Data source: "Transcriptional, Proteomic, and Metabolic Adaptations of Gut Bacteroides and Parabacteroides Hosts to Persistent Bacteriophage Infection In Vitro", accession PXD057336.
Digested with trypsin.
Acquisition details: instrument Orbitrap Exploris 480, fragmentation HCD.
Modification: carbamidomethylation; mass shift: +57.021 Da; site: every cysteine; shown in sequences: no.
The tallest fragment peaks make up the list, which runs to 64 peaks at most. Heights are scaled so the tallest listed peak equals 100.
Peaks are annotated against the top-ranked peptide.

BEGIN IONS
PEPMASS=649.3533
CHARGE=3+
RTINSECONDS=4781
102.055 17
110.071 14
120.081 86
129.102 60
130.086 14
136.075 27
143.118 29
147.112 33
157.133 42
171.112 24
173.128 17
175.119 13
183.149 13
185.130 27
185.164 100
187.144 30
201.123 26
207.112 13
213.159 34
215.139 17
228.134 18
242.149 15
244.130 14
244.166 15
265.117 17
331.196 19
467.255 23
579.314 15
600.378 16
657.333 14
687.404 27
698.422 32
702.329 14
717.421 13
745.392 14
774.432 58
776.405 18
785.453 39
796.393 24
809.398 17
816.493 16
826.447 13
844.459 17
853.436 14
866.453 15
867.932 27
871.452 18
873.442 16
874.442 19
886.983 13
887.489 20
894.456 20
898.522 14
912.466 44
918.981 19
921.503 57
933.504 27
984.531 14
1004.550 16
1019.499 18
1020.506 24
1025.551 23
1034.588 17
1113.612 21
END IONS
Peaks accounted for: 147.112 = y1; 244.166 = y2; 331.196 = y3; 687.404 = y7; 774.432 = y8; 921.503 = y9; 1034.588 = y10; 702.329 = b6; 912.466 = b8; 1025.551 = b9; 129.102 = y1-H2O; 130.086 = y1-NH3; 894.456 = b8-H2O; 102.055 = a1; 201.123 = a2; 120.081 = imm F
Potential peptides:
1. EVDKETPIIFSSGLVSPK 0.99
Precursor mass error: -1.4 ppm
Share of listed intensity explained: 34%
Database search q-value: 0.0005
Precursor neutral mass: 1945.038 Da